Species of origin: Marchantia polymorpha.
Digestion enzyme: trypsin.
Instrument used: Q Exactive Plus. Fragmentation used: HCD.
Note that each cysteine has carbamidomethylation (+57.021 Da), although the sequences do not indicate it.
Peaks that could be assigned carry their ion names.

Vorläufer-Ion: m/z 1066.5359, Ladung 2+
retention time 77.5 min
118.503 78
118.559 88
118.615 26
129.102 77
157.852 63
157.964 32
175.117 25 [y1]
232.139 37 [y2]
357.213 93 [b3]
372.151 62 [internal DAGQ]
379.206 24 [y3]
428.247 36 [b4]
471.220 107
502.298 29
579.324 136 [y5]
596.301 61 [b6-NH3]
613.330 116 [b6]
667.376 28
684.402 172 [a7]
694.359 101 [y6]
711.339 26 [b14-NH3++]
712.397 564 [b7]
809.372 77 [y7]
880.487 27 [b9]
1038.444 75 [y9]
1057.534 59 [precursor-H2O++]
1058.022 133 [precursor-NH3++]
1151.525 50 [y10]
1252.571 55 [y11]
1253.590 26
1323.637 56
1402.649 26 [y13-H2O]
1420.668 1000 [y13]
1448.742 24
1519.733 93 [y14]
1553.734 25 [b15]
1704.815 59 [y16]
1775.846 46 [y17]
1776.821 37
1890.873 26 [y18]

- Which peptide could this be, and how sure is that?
  KLDAGQVPATINDDDSLFGR
Assignment confidence: confident, 99%